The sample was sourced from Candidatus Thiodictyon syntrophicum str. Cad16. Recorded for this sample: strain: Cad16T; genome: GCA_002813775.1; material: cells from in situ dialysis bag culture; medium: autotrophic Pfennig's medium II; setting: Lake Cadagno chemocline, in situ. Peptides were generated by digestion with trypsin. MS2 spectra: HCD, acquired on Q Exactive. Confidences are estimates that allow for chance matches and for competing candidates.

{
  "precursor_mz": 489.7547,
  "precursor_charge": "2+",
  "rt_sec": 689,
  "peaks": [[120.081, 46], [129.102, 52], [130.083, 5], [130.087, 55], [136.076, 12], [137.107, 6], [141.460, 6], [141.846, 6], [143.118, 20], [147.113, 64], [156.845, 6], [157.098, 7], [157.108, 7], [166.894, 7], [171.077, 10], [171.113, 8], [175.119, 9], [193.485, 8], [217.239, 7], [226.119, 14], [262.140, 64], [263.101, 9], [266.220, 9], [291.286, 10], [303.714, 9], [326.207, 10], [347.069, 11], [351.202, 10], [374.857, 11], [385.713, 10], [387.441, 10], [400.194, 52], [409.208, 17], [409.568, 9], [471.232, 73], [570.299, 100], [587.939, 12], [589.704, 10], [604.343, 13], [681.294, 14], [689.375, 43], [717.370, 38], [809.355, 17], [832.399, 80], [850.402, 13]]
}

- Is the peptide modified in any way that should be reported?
  The answer is no.

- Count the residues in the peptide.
  Peptide length = 8 residues.

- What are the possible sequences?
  {"RQDAVFDK": "99%"}

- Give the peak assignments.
  120.081: Imm-F, 129.102: y1-H2O, 130.087: y1-NH3, 143.118: int(AV-CO), 147.113: y1, 171.113: int(AV), 262.140: y2, 263.101: int(FD), 400.194: b3, 409.208: y3, 471.232: b4, 570.299: b5, 689.375: a6, 717.370: b6, 832.399: b7

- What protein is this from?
  Ferritin (THSYN_01110, A0A2K8UG87), residues 73 to 80.

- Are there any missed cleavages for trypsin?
  1 found, after R1.